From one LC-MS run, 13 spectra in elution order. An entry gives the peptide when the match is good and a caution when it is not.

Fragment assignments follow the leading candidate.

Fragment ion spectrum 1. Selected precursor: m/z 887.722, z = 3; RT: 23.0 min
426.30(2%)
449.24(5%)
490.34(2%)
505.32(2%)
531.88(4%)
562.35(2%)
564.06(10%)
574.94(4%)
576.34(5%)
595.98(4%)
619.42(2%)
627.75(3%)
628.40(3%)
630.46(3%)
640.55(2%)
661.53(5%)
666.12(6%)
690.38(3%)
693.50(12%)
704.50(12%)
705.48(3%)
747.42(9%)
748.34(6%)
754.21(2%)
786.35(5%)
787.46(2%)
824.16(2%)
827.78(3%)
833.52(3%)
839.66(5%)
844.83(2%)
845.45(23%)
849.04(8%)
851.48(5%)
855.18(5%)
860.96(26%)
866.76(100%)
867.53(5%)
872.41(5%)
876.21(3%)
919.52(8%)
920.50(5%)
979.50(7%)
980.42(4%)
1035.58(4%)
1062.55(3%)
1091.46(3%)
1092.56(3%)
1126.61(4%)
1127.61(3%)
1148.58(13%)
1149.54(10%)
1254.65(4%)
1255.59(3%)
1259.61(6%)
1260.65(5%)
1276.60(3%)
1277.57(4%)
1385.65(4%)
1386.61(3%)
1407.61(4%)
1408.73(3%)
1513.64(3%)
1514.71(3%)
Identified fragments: y4+ (449.24); y5+ (562.35); y7+ (690.38); y8+ (747.42); y10+ (919.52); y12+ (1091.46); y13+ (1148.58); y13++ (574.94); y14+ (1276.60); y15+ (1407.61); y19++ (979.50); b2+ (505.32); b3+ (576.34); b7++ (564.06); b8+ (1254.65); b9+ (1385.65); b9++ (693.50); b10+ (1513.64); b22+++ (849.04); y9-NH3+ (845.45); y14-NH3+ (1259.61); y15++ or b4+ (704.50); y8+ 13C (748.34); y10+ 13C (920.50); y13+ 13C (1149.54); b8+ 13C (1255.59); y14-NH3+ 13C (1260.65); b9+ 13C (1386.61); y15+ 13C (1408.73); b10+ 13C (1514.71)
Possible peptides:
1. (+229.16)-M(+15.99)QAQM(+31.99)QMQMQGGDGDGGALGHHV - 70%
2. (+229.16)-M(+31.99)QAQMQM(+15.99)QMQGGDGDGGALGHHV - 15%
3. (+229.16)-MQAQM(+31.99)QM(+15.99)QMQGGDGDGGALGHHV - 5%

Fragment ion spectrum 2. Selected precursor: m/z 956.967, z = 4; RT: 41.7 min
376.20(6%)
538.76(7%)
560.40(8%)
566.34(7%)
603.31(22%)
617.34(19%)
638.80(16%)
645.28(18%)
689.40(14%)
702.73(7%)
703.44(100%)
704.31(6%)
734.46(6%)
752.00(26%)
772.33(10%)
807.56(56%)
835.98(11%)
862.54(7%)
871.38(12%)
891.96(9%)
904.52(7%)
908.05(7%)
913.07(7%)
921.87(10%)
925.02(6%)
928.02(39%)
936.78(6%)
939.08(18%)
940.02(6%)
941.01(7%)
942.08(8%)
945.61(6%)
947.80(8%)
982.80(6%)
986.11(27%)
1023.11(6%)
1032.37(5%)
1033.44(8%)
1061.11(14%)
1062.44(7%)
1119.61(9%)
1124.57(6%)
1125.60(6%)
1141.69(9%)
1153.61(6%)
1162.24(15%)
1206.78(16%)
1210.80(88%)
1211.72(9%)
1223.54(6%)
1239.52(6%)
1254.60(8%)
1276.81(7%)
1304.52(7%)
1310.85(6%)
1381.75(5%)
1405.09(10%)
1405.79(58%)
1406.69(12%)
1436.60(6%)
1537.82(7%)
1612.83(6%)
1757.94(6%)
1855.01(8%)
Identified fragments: y5+ (645.28); y15+ (1757.94); y16+ (1855.01); y16++ (928.02); y21++ (1162.24); y22++ (1210.80); y22+++ (807.56); y24++ (1310.85); b4+ (947.80); b5++ (538.76); b6++ (603.31); b7+ (1276.81); b7++ (638.80); b8+ (1405.79); b8++ (703.44); b9++ (752.00); b11++ (835.98); b13++ (921.87); b14++ (986.11); b25+++ (1061.11); y14-NH3+ (1612.83); b12++ or y15-NH3++ (871.38); b8+ 13C (1406.69)
Possible peptides:
1. (+229.16)-K(+229.16)C(+57.02)EAEEAEPPAATQPQTSETQTSHLPES(+27.99)ER - 25%
2. (+229.16)-K(+229.16)C(+57.02)EAEEAEPPAATQPQTSETQTS(+27.99)HLPESER - 20%
3. (+229.16)-K(+229.16)C(+57.02)EAEEAEPPAATQPQTS(+27.99)ETQTSHLPESER - 15%
4. (+229.16)-K(+229.16)C(+57.02)EAEEAEPPAATQPQT(+27.99)SETQTSHLPESER - 10%

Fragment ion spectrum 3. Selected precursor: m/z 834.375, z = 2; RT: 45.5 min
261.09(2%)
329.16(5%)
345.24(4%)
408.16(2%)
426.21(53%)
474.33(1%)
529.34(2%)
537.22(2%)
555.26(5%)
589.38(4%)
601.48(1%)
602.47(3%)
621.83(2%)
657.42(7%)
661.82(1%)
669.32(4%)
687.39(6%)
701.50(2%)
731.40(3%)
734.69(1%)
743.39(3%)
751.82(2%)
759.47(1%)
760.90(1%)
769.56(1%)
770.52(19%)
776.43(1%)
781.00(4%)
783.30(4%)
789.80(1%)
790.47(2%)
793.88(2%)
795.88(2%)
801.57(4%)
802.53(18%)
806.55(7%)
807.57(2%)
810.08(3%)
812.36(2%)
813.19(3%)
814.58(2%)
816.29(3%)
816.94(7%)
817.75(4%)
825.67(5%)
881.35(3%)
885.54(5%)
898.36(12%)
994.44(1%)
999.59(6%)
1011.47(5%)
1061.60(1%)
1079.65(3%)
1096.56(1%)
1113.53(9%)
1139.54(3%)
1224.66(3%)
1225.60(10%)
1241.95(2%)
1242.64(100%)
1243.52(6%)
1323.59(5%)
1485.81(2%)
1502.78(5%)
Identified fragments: y2+ (329.16); y3+ (426.21); y4+ (555.26); y5+ (669.32); y6+ (783.30); y7+ (898.36); y8+ (1011.47); y9+ (1139.54); y11+ (1323.59); b1+ (345.24); b3+ (529.34); b4+ (657.42); b5+ (770.52); b6+ (885.54); b7+ (999.59); b8+ (1113.53); b9+ (1242.64); b11+ (1502.78); y3-H2O+ (408.16); y7-NH3+ (881.35); b8-NH3+ (1096.56); b9-H2O+ (1224.66); b9-NH3+ (1225.60); b9+ 13C (1243.52)
Possible peptides:
1. (+229.16)-DPSQIDNNEPYM(+15.99) - 99%
Calculated monoisotopic mass: 1666.7348 Da
Share of listed intensity explained: 70%
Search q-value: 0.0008
Peptide ends: one end was not made by the enzyme

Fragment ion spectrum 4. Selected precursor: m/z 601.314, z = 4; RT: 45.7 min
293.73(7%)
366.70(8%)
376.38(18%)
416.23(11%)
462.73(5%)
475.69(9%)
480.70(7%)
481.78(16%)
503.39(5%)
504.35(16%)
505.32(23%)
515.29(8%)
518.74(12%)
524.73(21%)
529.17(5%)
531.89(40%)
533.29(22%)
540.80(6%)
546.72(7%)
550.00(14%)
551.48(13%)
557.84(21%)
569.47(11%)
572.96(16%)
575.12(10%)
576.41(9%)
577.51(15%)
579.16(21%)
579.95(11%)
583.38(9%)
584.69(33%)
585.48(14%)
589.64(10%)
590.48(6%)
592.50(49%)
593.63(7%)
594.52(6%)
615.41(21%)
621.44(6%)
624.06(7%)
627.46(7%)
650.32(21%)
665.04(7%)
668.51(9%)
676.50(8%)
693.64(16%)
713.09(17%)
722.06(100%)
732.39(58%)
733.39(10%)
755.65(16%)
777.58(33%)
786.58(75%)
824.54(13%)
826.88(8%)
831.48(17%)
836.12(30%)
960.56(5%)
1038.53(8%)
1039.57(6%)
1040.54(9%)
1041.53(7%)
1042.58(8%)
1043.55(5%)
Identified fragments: y1+ (376.38); y2+ (505.32); y3+ (668.51); y6++ (503.39); y7++ (546.72); y8++ (615.41); y9++ (665.04); y10++ (693.64); y11++ (722.06); y12++ (786.58); y13++ (836.12); y15+++ (624.06); b3+ (533.29); b5+ (732.39); b6+ (831.48); b7+ (960.56); b14++ (824.54); y11-H2O++ (713.09); y12-H2O++ (777.58); b3-H2O+ (515.29); b5+ 13C (733.39)
Possible peptides:
1. (+229.16)-TSS(+27.99)AQVEGGVHSLHSYEK(+229.16) - 35%
2. (+229.16)-TS(+27.99)SAQVEGGVHSLHSYEK(+229.16) - 35%
3. (+229.16)-T(+27.99)SSAQVEGGVHSLHSYEK(+229.16) - 20%

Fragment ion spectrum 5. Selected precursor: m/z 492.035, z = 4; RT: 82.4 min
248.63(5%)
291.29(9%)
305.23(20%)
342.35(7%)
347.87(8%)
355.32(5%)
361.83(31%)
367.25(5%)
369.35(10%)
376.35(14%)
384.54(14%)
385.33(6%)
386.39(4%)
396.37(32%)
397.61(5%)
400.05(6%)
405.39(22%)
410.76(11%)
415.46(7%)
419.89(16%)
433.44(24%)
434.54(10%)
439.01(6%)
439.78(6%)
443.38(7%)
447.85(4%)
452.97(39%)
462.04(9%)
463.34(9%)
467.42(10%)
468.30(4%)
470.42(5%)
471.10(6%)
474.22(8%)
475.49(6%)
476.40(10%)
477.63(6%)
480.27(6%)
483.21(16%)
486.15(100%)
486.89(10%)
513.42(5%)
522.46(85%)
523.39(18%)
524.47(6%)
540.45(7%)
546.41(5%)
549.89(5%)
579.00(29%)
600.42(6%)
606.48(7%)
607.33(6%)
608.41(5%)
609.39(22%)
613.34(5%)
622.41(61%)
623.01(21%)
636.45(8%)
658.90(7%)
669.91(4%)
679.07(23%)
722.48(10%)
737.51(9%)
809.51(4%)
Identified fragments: y1+ (376.35); y2+ (433.44); y3+ (546.41); y7++ (486.89); y8++ (522.46); y9++ (579.00); y10++ (622.41); y11++ (679.07); b1+ (367.25); b3+ (609.39); b3++ (305.23); b4+ (722.48); b4++ (361.83); b5+ (809.51); b5++ (405.39); b6++ (462.04); b11+++ (474.22); y11+++ or b6-H2O++ (452.97)
Possible peptides:
1. (+229.16)-HELLSLASSN(+0.98)HLGK(+229.16) - 95%
Calculated monoisotopic mass: 1964.1097 Da
Share of listed intensity explained: 47%
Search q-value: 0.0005

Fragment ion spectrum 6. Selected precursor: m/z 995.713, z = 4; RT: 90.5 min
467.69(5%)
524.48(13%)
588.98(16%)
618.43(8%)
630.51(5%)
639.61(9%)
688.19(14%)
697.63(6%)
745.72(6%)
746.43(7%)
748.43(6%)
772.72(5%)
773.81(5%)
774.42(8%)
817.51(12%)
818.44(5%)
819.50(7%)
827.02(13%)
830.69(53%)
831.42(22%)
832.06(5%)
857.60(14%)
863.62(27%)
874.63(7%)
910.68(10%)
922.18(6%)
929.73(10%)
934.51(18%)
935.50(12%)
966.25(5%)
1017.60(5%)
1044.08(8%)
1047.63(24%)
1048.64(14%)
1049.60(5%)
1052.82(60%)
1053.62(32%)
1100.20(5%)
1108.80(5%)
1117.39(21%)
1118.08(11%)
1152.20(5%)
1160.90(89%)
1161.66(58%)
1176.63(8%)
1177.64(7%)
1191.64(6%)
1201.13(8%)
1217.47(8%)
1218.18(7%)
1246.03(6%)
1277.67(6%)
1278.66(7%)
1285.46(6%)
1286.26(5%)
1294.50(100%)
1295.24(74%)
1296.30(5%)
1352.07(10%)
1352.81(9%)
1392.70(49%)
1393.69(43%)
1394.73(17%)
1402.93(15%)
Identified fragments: y5+ (618.43); y6+ (746.43); y7+ (817.51); y16++ (832.06); y21++ (1052.82); y22++ (1117.39); y23++ (1160.90); y24++ (1217.47); y26++ (1294.50); y27++ (1352.07); b5+ (748.43); b6+ (819.50); b7+ (934.51); b8+ (1047.63); b8++ (524.48); b9+ (1176.63); b9++ (588.98); b10+ (1277.67); b10++ (639.61); b11+ (1392.70); b14++ (830.69); b25++ (1352.81); y7+ 13C (818.44); b7+ 13C (935.50); b8+ 13C (1048.64); b9+ 13C (1177.64); b11+ 13C (1393.69)
Possible peptides:
1. (+229.16)-MATSQADIETDPGISEPDGATAQTSADGSQAQNLESR isolated at M+1 - 75%
2. (+229.16)-MATSQADIETDPGISEPDGATAQTSADGSQ(+0.98)AQNLESR - 5%
3. (+229.16)-MATSQADIETDPGISEPDGATAQ(+0.98)TSADGSQAQNLESR - 5%

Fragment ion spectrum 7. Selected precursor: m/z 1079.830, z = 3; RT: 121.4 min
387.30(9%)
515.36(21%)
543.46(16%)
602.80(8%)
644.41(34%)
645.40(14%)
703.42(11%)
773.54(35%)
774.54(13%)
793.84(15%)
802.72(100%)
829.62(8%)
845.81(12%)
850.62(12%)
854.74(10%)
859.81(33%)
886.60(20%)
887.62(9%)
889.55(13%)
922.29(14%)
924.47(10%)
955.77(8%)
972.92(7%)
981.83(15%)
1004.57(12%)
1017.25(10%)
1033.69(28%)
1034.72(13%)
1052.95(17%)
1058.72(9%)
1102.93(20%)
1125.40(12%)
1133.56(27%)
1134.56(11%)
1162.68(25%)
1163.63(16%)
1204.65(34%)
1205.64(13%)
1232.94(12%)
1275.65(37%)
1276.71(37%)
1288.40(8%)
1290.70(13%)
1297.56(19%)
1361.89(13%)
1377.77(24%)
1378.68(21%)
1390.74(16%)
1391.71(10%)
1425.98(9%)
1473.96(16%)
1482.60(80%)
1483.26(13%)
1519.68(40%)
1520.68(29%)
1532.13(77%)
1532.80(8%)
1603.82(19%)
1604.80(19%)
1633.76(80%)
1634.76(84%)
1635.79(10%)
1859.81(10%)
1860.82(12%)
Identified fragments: y3+ (387.30); y4+ (515.36); y5+ (644.41); y6+ (773.54); y7+ (886.60); y8+ (1033.69); y9+ (1162.68); y10+ (1290.70); y11+ (1377.77); y13+ (1603.82); y13++ (802.72); y14++ (859.81); y15++ (924.47); y16++ (981.83); y18++ (1052.95); b3+ (543.46); b4+ (703.42); b6+ (889.55); b7+ (1004.57); b8+ (1133.56); b9+ (1204.65); b9++ (602.80); b10+ (1275.65); b11+ (1390.74); b12+ (1519.68); b15+ (1860.82); b18++ (1102.93); b20++ (1232.94); b21++ (1297.56); b24++ (1482.60); b25++ (1532.13); y16-H2O++ (972.92); b21-H2O++ (1288.40); b24-H2O++ (1473.96); y5+ 13C (645.40); y6+ 13C (774.54); y7+ 13C (887.62); y8+ 13C (1034.72); b8+ 13C (1134.56); y9+ 13C (1163.63); b9+ 13C (1205.64); b10+ 13C (1276.71); y11+ 13C (1378.68); b11+ 13C (1391.71); b12+ 13C (1520.68); y13+ 13C (1604.80)
Possible peptides:
1. (+229.16)-SLLC(+57.02)GEDEAADEN(+0.98)PESQEM(+15.99)LEEQLVR - 70%
2. (+229.16)-SLLC(+57.02)GEDEAADENPESQ(+0.98)EM(+15.99)LEEQLVR - 15%

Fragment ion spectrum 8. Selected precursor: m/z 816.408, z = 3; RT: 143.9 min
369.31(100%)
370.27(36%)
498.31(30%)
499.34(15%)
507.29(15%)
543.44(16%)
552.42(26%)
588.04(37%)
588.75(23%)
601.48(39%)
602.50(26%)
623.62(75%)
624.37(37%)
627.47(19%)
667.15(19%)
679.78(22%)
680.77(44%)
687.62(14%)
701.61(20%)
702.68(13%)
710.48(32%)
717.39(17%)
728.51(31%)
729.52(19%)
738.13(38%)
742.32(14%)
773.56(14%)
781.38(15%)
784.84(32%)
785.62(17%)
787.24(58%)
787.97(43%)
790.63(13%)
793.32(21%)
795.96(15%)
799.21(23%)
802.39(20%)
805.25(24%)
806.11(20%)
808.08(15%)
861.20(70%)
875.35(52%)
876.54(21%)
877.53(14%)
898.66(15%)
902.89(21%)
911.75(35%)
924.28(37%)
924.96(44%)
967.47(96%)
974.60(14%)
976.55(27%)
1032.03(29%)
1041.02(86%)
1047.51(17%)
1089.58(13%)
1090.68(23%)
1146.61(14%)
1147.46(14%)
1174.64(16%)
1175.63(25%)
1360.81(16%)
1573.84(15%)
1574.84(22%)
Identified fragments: y3+ (369.31); y4+ (498.31); y5+ (627.47); y6+ (728.51); y7+ (875.35); y8+ (974.60); y9+ (1089.58); y13++ (701.61); b3+ (543.44); b5+ (687.62); b10+ (1174.64); b10++ (588.04); b11++ (623.62); b12++ (679.78); b14++ (787.24); y15-H2O++ (808.08); y3+ 13C (370.27); y6+ 13C (729.52); y7+ 13C (876.54)
Possible peptides:
1. (+229.16)-ALQ(+0.98)SGQC(+57.02)AGAALDVFTEEPPR - 80%
2. (+229.16)-ALQSGQ(+0.98)C(+57.02)AGAALDVFTEEPPR - 10%

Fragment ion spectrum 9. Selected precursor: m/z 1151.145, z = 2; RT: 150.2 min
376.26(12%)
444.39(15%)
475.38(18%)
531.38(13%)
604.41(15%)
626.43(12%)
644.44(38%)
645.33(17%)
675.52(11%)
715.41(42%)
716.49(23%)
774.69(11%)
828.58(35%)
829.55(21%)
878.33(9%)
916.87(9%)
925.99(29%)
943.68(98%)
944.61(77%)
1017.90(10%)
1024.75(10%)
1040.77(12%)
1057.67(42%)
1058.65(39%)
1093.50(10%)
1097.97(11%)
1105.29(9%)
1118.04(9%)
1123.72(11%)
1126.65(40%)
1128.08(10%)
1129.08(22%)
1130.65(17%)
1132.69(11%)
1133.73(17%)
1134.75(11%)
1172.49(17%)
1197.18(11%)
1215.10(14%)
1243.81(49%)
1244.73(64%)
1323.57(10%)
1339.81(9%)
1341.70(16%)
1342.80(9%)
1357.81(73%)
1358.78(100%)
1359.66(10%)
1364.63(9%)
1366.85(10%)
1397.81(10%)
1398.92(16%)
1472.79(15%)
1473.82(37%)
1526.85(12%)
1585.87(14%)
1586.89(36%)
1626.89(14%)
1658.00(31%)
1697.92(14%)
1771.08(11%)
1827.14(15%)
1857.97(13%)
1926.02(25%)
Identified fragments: y1+ (376.26); y2+ (475.38); y3+ (604.41); y4+ (675.52); y5+ (774.69); y9+ (1243.81); y10+ (1358.78); y11+ (1473.82); y12+ (1586.89); y13+ (1658.00); y14+ (1771.08); y15+ (1857.97); b2+ (444.39); b3+ (531.38); b4+ (644.44); b5+ (715.41); b6+ (828.58); b7+ (943.68); b11+ (1398.92); b13+ (1626.89); b14+ (1697.92); b16+ (1926.02); y10-NH3+ (1341.70); b4-H2O+ (626.43); b4+ 13C (645.33); b5+ 13C (716.49); b6+ 13C (829.55); y10-NH3+ 13C (1342.80); y10+ 13C (1359.66)
Possible peptides:
1. (+229.16)-TLSLALDN(+0.98)PNEEVAEVK(+229.16) - 45%
2. (+229.16)-TLSLALDNPN(+0.98)EEVAEVK(+229.16) - 40%

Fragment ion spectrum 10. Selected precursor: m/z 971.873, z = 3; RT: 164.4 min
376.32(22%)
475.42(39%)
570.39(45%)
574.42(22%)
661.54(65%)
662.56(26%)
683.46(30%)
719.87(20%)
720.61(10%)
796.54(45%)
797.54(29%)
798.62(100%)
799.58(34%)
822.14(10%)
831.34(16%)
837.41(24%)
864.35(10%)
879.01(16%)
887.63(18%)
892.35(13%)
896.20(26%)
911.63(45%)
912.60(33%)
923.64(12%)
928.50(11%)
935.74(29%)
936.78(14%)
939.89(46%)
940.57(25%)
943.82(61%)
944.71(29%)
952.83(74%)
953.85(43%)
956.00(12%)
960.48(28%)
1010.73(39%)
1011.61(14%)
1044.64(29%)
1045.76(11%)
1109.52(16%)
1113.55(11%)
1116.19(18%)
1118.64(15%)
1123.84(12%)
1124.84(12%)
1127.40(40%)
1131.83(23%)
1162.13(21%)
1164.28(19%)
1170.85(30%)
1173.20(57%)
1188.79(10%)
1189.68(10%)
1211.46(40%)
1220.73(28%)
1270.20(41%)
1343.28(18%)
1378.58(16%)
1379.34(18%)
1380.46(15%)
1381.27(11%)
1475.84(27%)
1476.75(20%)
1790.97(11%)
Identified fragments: y1+ (376.32); y2+ (475.42); y3+ (574.42); y4+ (661.54); y5+ (798.62); y6+ (911.63); y7+ (1010.73); y8+ (1123.84); y11++ (719.87); y15++ (892.35); y16++ (935.74); y19++ (1116.19); b3+ (570.39); b4+ (683.46); b5+ (796.54); b7+ (1044.64); b8+ (1131.83); b9+ (1188.79); b12+ (1475.84); b15+ (1790.97); b15++ (896.20); b16++ (952.83); b19++ (1127.40); b20++ (1170.85); y4+ 13C (662.56); b5+ 13C (797.54); y5+ 13C (799.58); y6+ 13C (912.60); y7+ 13C (1011.61); b7+ 13C (1045.76); b12+ 13C (1476.75)
Possible peptides:
1. (+229.16)-PQDIIFTSGGTESNNLVIHSVVK(+229.16) - 99%
Calculated monoisotopic mass: 2912.6013 Da
Share of listed intensity explained: 57%
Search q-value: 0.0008

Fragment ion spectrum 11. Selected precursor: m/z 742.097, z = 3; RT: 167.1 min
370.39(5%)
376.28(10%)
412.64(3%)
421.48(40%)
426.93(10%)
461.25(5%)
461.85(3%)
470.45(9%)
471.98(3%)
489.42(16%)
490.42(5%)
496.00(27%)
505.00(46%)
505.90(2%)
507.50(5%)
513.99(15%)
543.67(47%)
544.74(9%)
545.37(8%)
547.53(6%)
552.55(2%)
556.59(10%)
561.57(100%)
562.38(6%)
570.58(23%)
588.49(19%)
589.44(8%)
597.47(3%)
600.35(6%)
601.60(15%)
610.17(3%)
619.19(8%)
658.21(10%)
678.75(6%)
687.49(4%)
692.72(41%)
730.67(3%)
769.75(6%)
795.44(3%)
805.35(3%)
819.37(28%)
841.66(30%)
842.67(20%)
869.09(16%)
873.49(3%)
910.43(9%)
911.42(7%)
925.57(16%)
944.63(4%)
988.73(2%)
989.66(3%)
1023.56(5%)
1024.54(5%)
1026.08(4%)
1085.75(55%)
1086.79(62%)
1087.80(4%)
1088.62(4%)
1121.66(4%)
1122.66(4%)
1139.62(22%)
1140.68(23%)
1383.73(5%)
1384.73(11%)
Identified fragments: y1+ (376.28); y2+ (489.42); y3+ (588.49); y6+ (841.66); y6++ (421.48); y7+ (988.73); y8+ (1085.75); y8++ (543.67); b5++ (370.39); b6++ (426.93); b7++ (470.45); b8++ (513.99); b9+ (1139.62); b9++ (570.58); b10++ (619.19); b11+ (1383.73); b11++ (692.72); b14++ (819.37); b8-H2O++ (505.00); b9-H2O+ (1121.66); b9-H2O++ (561.57); y2+ 13C (490.42); y3+ 13C (589.44); y6+ 13C (842.67)
Possible peptides:
1. (+229.16)-DHAGEISSLPFPGVVLK(+229.16) - 99%
Calculated monoisotopic mass: 2223.2669 Da
Share of listed intensity explained: 63%
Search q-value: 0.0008

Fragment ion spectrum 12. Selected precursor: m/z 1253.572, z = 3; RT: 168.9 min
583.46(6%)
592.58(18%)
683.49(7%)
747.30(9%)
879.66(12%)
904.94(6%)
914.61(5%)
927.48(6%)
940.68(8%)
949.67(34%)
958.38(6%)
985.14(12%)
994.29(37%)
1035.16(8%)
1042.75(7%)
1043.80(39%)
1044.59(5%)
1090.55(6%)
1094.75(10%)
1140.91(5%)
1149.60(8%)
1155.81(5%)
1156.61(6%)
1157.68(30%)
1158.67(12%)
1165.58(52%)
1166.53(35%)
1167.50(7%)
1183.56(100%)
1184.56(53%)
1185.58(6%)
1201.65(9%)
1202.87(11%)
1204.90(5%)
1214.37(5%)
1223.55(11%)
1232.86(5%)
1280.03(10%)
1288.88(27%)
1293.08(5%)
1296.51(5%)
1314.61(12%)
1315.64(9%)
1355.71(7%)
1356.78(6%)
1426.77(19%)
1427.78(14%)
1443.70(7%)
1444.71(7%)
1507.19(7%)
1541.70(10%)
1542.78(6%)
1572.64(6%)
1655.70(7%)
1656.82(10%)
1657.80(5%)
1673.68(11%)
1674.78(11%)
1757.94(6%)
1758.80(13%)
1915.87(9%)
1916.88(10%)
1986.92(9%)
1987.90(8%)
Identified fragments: y7+ (747.30); y11+ (1183.56); y11++ (592.58); y12+ (1314.61); y13+ (1443.70); y14+ (1572.64); y15+ (1673.68); y23++ (1202.87); b5+ (683.49); b7+ (927.48); b9+ (1157.68); b11+ (1355.71); b12+ (1426.77); b13+ (1541.70); b14+ (1656.82); b15+ (1757.94); b15++ (879.66); b17+ (1915.87); b18+ (1986.92); b18++ (994.29); b19++ (1043.80); b22++ (1223.55); b23++ (1288.88); y11-H2O+ (1165.58); y12-H2O+ (1296.51); y15-H2O+ (1655.70); b17-H2O++ (949.67); b18-H2O++ (985.14); b21-H2O++ (1149.60); y11-H2O+ 13C (1166.53); y11+ 13C (1184.56); y12+ 13C (1315.64); b11+ 13C (1356.78); b12+ 13C (1427.78); y13+ 13C (1444.71); b13+ 13C (1542.78); b14+ 13C (1657.80); y15+ 13C (1674.78); b17+ 13C (1916.88); b18+ 13C (1987.90)
Possible peptides:
1. (+229.16)-LGLGIDEDDPTADDTSAAVTEEMPPLEGDDD(-18.01)TSR - 25%
2. (+229.16)-LGLGIDEDDPTADDTSAAVTEEMPPLEGD(-18.01)DDTSR - 25%
3. (+229.16)-LGLGIDEDDPTADDTSAAVTEEMPPLEGDD(-18.01)DTSR - 25%
4. (+229.16)-LGLGIDEDDPTADDTSAAVTEEMPPLEGDDDT(-18.01)SR - 10%

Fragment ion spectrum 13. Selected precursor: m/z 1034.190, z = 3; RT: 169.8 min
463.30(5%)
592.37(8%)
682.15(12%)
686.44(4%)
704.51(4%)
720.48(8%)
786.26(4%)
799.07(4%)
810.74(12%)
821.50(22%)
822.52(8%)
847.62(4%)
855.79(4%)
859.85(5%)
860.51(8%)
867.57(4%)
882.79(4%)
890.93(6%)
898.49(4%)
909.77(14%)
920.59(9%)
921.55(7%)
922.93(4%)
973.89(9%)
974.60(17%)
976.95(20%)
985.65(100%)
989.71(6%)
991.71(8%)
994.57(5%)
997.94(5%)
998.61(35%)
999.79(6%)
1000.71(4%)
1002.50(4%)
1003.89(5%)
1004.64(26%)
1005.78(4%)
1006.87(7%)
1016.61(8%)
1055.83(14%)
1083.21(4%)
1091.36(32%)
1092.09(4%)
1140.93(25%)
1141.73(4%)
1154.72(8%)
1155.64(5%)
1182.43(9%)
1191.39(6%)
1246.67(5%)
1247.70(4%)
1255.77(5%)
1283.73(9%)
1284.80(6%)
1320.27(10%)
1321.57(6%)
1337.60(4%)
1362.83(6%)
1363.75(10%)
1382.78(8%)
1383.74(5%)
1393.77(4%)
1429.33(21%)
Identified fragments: y2+ (463.30); y3+ (592.37); y4+ (720.48); y5+ (821.50); y6+ (920.59); y7+ (991.71); y8+ (1154.72); y9+ (1283.73); y10+ (1382.78); b4+ (704.51); b5+ (867.57); b6+ (1004.64); b9++ (682.15); b12++ (810.74); b14++ (909.77); b15++ (973.89); b16++ (1055.83); b17++ (1091.36); b18++ (1140.93); b4-H2O+ (686.44); y5+ 13C (822.52); y6+ 13C (921.55); b6+ 13C (1005.78); y8+ 13C (1155.64); y9+ 13C (1284.80); y10+ 13C (1383.74)
Possible peptides:
1. (+229.16)-FDLVYHNEN(+0.98)GAEVVEYAVTQESK(+229.16) - 90%
Calculated monoisotopic mass: 3099.5443 Da
Share of listed intensity explained: 43%
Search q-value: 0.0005

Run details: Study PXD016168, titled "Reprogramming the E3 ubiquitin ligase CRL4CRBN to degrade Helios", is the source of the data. The sample was obtained from Homo sapiens. Recorded for this sample: run type: fraction series; strain: Jurkat; material: cells; health: T-cell acute lymphoblastic leukemia cell line; time: 4 hours; tmt channels: vehicle (DMSO) x3, ALV1 1 µM, ALV2 1 µM; fraction: 23. Protease for the digest: trypsin. Instrument = Orbitrap Fusion Lumos; fragmentation = CID. Fragments were measured at unit resolution, so match them within 0.5 m/z.